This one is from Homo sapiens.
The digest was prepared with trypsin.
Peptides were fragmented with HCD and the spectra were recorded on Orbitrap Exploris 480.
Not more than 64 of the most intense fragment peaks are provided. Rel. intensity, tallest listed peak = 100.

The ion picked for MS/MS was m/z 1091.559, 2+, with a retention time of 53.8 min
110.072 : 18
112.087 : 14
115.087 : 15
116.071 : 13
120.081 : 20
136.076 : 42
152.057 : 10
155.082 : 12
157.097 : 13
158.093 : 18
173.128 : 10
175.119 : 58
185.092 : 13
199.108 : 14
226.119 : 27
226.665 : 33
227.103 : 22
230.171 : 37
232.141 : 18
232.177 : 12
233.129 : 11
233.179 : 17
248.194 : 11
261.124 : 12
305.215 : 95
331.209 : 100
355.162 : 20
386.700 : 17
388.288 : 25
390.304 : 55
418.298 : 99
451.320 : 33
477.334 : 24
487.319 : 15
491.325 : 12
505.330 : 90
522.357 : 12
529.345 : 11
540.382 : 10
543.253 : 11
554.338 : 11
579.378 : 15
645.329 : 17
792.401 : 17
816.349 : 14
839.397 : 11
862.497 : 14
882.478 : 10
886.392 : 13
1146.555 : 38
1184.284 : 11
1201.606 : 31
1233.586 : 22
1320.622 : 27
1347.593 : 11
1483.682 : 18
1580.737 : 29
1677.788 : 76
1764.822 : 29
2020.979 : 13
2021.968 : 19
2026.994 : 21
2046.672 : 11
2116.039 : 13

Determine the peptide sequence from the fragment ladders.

For the precursor at m/z 1091.559 in charge state 2+, the neutral mass is 2181.103 Da.

In the y series, reading runs from the C-terminus and begins at water plus a proton (19.018):
y1 175.119: +156.101 = R
y2 232.141: +57.022 = G
y3 331.209: +99.068 = V
y? 645.329: +314.120 = a gap, perhaps Q + W
y? 792.401: +147.072 = F
y? 1146.555: +354.154 = a stretch of undetermined residues
y? 1233.586: +87.031 = S
y? 1320.622: +87.036 = S
y? 1483.682: +163.060 = Y
y? 1580.737: +97.055 = P
y? 1677.788: +97.051 = P
y? 1764.822: +87.034 = S
Remainder from the last y ion to MH+: 417.29 = L/I with the terminal +304.21

b-ion series, N-terminus onward, starting at 1.007 (a proton):
b1 418.298: +417.291 = L/I with the terminal +304.21
b2 505.330: +87.032 = S
b? 862.497: +357.167 = a stretch of undetermined residues

From these steps alone: [TMTpro]-LSPPYSS[354.154]F[314.120]VGR. L stands for leucine or isoleucine, which have the same mass.

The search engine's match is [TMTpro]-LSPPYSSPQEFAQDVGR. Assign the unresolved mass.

PQE weighs 354.154, for the gap of 354.154.
AQD weighs 314.123, for the gap of 314.120.
The whole peptide comes to 2181.103 Da, against 2181.103 measured.

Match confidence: almost certain, 99%
Fragment annotation: immonium R-NH3 112.087 | immonium F 120.081 | immonium Y 136.076 | internal VG 157.097 | y1-NH3 158.093 | y1 175.119 | internal SP 185.092 | internal PQ 226.119 | y2 232.141 | internal PY-CO 233.129 | internal PY 261.124 | tag ion 305.215 | y3 331.209 | internal PQE 355.162 | a1 390.304 | b1 418.298 | a2 477.334 | b2-H2O 487.319 | b2 505.330 | y6 645.329 | y7 792.401 | y15++ 839.397 | b5 862.497 | y10 1146.555 | y11 1233.586 | y12 1320.622 | y13 1483.682 | y14 1580.737 | y15 1677.788 | y16 1764.822